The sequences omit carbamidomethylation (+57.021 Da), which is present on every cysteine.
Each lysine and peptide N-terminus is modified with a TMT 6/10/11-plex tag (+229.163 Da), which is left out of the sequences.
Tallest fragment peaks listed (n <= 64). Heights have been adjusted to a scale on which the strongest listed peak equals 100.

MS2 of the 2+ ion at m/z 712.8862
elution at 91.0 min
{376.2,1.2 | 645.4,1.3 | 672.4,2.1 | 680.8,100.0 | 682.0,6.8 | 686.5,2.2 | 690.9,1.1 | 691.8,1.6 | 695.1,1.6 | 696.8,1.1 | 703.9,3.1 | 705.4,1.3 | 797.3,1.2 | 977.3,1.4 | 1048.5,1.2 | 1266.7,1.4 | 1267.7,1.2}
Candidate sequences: {"M[Oxidation]NTFFYK": "90%"}
Modified residues: oxidation on M1
Elemental formula: C62[13C]8H103N11[15N]2O16S
Precursor mass error: +0.2 ppm
Bond coverage: 2 of 6
Protein: Ancient ubiquitous protein 1 (PAPYR_10514, A0ABQ8U8M9)
Explained peaks: y1 (376.2); y3 (686.5); precursor-H2O(2+) (703.9)

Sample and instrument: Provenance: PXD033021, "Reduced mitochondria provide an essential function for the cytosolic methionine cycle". Source organism: Paratrimastix pyriformis. Conditions of this sample: material: cells; tmt channels: differential centrifugation subcellular fractions (LOPIT). Proteolysis: trypsin. Run on Orbitrap Fusion, fragmented with CID. MS2 resolution: low (0.5 m/z tolerance).